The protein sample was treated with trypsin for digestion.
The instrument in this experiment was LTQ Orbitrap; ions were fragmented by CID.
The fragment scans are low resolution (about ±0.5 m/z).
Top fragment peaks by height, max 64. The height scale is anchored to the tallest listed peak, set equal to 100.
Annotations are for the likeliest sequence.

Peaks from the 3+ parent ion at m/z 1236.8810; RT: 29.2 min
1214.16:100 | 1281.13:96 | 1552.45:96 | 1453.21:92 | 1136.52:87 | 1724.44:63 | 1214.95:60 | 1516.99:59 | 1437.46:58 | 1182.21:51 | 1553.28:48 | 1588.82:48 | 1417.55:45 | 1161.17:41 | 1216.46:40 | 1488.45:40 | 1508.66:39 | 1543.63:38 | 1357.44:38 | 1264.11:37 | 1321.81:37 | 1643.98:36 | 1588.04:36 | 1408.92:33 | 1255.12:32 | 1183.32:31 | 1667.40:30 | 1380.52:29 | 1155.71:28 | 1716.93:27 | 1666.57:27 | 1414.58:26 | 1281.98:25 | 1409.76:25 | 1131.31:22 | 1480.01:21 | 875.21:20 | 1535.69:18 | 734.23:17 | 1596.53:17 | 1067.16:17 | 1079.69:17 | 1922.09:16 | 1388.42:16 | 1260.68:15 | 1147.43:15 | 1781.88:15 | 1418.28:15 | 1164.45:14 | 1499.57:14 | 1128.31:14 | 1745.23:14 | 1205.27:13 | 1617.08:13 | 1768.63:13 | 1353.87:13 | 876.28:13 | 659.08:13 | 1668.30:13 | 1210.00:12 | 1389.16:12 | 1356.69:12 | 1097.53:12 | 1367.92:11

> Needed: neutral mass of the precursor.
3707.621 Da, i.e. (m/z − 1.00728) × 3.

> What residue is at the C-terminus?
Lysine, i.e. K.

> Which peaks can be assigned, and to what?
734.23 -> y6, 1067.16 -> y9 +ADF, 1182.21 -> y10 +D, 1281.13 -> y11 +V, 1380.52 -> y12 +V, 1437.46 -> y13 +G, 1667.40 -> y15 +DD, 1161.17 -> y22^2+, 1353.87 -> y25^2+ +QQE, 1417.55 -> y26^2+ +Q, 1453.21 -> y27^2+ +A, 1516.99 -> y28^2+ +Q, 1588.04 -> y30^2+ +AA, 1716.93 -> y32^2+ +EQ, 875.21 -> b8, 1131.31 -> b10 +QQ, 1388.42 -> b12 +QE, 1136.52 -> b21^2+, 1214.16 -> b23^2+ +GV, 1264.11 -> b24^2+ +V, 1321.81 -> b25^2+ +D, 1357.44 -> b26^2+ +A, 1414.58 -> b27^2+ +D, 1488.45 -> b28^2+ +F, 1617.08 -> b30^2+ +EE, 1666.57 -> b31^2+ +V, 1724.44 -> b32^2+ +D, 1781.88 -> b33^2+ +D, 659.08 -> b6-NH3, 1499.57 -> b14-NH3, 1205.27 -> b23-H2O^2+, 1255.12 -> b24-H2O^2+, 1543.63 -> b29-H2O^2+ or y29-H2O^2+, 1768.63 -> y16 or b16, 876.28 -> b8 M+1, 1183.32 -> y10 M+1, 1281.98 -> y11 M+1, 1668.30 -> y15 M+1

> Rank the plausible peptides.
LYEQAAQAQQQEGAHDTATDDGVVDADFEEVDDK
Chance of being right: 99%
Alternative assignments: none close

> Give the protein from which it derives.
Chaperone protein DnaK (dnaK, A0A2T5ILN3), residues 573 to 606.

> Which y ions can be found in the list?
y6, y9, y10, y11, y12, y13, y15, y22, y25, y26, y27, y28, y30 and y32.

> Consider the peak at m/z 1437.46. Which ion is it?
At m/z 1437.46: y13, corresponding to the last 13 residues (GVVDADFEEVDDK), charge 1+.